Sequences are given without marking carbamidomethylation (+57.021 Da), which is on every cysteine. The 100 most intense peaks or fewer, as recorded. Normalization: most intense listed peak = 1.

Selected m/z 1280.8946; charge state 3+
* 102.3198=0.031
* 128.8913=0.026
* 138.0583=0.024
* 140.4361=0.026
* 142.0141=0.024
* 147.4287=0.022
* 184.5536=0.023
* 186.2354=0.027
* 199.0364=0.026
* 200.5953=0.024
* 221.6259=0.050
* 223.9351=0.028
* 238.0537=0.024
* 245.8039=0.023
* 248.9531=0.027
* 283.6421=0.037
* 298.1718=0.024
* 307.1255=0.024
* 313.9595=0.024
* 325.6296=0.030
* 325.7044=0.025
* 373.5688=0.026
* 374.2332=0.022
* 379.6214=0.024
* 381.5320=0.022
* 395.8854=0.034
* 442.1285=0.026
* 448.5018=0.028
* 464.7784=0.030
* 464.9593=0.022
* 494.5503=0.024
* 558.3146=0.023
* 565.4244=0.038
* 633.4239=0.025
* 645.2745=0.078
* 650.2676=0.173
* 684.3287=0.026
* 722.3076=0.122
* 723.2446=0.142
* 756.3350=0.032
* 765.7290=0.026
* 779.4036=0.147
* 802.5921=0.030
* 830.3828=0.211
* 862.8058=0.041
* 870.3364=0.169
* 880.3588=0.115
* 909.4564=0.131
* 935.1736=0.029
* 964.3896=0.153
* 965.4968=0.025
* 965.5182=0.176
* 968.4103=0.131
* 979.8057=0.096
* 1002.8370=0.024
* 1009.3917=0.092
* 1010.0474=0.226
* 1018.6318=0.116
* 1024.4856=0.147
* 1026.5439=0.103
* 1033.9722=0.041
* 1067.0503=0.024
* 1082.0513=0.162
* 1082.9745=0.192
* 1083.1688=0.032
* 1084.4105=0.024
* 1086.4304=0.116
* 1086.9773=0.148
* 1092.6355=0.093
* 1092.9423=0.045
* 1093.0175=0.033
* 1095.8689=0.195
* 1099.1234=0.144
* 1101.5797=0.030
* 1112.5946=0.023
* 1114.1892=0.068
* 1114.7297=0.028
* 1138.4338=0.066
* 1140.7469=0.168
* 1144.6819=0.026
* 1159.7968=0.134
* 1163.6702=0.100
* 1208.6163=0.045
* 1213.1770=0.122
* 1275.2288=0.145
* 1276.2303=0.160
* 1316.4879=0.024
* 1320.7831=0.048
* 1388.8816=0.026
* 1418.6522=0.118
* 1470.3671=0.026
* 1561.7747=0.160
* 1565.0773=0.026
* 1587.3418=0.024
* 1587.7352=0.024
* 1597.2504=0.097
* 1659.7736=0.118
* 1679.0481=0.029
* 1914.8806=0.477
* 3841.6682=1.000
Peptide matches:
* EGES(ph)PAAGPPPQELVEEEPSAPPTLLEEETEDGSDK (60%)
* another sequence or form (40%)
Fragment assignments: y6^2 (325.6296), y6 (650.2676), y15^2 (830.3828), y8 (880.3588), y9 (1009.3917), y20^2 (1086.9773), y10 (1138.4338), precursor-NH3^3 (1275.2288), y15 (1659.7736), y18 (1914.8806)

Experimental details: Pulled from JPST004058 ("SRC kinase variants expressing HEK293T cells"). The specimen is from Homo sapiens. The sample: strain: HEK293T; material: cell lysate; extract: TiO2 phosphopeptide enrichment. Enzyme: trypsin.